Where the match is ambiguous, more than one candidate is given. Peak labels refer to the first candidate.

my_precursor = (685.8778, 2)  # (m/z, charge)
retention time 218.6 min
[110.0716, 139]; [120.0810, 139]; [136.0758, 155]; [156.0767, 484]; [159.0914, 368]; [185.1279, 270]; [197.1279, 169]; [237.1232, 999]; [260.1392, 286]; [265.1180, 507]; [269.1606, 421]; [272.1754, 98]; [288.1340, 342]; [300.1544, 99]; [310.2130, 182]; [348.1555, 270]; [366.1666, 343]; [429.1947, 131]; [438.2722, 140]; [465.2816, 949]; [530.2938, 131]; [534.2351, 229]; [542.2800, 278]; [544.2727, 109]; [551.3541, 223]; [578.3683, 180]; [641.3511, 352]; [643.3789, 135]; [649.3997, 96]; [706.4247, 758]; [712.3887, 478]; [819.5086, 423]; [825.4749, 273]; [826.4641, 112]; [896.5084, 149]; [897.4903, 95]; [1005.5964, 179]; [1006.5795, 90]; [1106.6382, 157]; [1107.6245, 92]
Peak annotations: 156.0767 = y1, 269.1606 = y2, 465.2816 = y4, 578.3683 = y5, 649.3997 = y6, 706.4247 = y7, 819.5086 = y8, 1005.5964 = y9, 1106.6382 = y10, 265.1180 = b2, 366.1666 = b3, 348.1555 = b3-H2O, 534.2351 = b4-H2O, 237.1232 = a2, 185.1279 = internal AL, 197.1279 = internal PV, 260.1392 = internal TW-CO, 288.1340 = internal TW, 310.2130 = internal LPV, 110.0716 = Imm-H, 136.0758 = Imm-Y, 159.0914 = Imm-W
Putative peptide: TYTWLGALPVLH
Estimated confidence: near certain, 99%
Mods: none | Intensity explained: 72% | Backbone bonds with an ion: 9 of 11 | Protein: E3 ubiquitin-protein ligase RNF213 (RNF213, Q63HN8) | Protein positions: 688-699 | Organism: Homo sapiens | Precursor neutral mass: 1369.741 Da | Order taken from the database: T1-Y2, P9-V10

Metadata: The origin of the sample is Homo sapiens. Experimental condition: material: formalin-fixed paraffin-embedded tumor tissue; clinical group: diffuse large B-cell lymphoma; mixed: patient tumor and super-SILAC cell line standard; extract: tryptic peptides, strong anion exchange fractionation. MS/MS fragmentation: HCD.